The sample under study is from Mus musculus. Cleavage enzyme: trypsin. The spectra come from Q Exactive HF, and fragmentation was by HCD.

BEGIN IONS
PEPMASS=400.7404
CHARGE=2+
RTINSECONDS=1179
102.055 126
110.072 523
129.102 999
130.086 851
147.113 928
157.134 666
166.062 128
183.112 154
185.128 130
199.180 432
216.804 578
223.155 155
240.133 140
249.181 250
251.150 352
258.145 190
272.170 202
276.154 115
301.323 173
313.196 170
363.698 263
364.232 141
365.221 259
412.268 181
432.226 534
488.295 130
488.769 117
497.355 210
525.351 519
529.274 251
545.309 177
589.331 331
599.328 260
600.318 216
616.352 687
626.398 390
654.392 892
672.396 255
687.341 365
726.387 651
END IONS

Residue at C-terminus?
K, that is, lysine.

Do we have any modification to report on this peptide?
Negative.

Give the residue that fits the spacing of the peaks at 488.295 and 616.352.
That is a gap of 128.057, so it matches glutamine (Q) (residue mass 128.059).

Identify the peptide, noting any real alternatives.
ALQRQGK
Assignment confidence: 95%

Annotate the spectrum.
129.10 = y1-H2O, 130.09 = y1-NH3, 147.11 = y1, 157.13 = a2, 185.13 = b2, 365.22 = y6^2, 488.30 = y4, 599.33 = y5-NH3, 616.35 = y5

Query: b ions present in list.
b2.

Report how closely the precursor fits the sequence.
Calculation gives m/z 400.7405, hence an error of -0.2 ppm.

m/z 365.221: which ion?
That's y6^2 at m/z 365.221, in other words the last 6 residues (LQRQGK), charge 2+.

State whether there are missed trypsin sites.
After R4; 1 in total.